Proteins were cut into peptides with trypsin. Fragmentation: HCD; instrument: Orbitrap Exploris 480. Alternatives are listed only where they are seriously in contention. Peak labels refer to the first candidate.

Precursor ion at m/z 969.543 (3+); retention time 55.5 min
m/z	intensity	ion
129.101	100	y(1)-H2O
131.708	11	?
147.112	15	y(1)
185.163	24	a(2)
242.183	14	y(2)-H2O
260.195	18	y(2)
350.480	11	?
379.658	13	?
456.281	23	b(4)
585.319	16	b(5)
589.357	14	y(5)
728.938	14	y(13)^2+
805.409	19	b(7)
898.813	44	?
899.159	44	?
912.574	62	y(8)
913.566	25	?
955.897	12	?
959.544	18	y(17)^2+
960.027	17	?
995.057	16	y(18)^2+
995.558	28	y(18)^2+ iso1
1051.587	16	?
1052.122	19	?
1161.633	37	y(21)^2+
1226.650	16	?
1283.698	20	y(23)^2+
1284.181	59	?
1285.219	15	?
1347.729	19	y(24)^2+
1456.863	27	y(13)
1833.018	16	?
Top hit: VLKDEGYIAGYQISSEIKPLLSIELK (strong, 90%)
Modified residues: none; Neutral mass: 2905.607 Da; Order not shown by the fragments: V1-L2, G6-Y7, G10-I13, S14-K18, P19-L21, S22-E24